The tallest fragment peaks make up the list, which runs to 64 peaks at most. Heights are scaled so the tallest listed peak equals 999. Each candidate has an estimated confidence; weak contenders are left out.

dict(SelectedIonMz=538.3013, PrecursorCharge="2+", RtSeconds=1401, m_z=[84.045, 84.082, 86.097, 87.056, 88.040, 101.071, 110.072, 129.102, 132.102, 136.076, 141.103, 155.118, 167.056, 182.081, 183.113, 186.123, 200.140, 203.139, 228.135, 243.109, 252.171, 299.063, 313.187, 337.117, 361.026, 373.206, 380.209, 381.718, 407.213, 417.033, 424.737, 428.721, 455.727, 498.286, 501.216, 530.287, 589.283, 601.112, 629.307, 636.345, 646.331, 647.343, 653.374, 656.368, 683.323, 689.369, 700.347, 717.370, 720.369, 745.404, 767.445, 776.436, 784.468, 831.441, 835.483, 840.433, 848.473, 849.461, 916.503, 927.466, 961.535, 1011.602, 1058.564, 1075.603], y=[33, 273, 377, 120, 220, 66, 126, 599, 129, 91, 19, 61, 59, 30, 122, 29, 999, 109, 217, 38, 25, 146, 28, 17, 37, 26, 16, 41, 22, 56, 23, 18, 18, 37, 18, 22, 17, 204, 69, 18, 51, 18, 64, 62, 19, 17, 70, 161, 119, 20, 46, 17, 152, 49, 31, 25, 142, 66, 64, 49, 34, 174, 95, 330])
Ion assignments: 132.102 [y1], 203.139 [y2], 720.369 [y6], 848.473 [y7], 424.737 [y7++], 228.135 [b2], 745.404 [b6], 373.206 [b6++], 313.187 [y3-H2O], 784.468 [y7-CH4SO], 831.441 [y7-NH3], 428.721 [b7-NH3++], 927.466 [b8-NH3], 87.056 [a1], 200.140 [a2], 84.045 [imm(Q-NH3)], 84.082 [imm(K-NH3)], 86.097 [imm(L/I)], 101.071 [imm(Q)]
ID: NLKKM[Oxidation]NQAL
How sure: 0.99
Chemical formula: C45H82N14O14S
Monoisotopic mass: 1074.5856 Da
Intensity explained: 46%
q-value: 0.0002
Protein: HAUS augmin-like complex subunit 2 (HAUS2, Q9NVX0)
Location: 162-170
Observed mass: 1074.588 Da
Stretches of unproven order: N1-L2, K4-N6

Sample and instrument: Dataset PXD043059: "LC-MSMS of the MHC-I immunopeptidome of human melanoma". Source organism: Homo sapiens. Recorded for this sample: extract: MHC class I immunoprecipitated peptides. Undigested sample; no protease applied. The instrument used was orbitrap.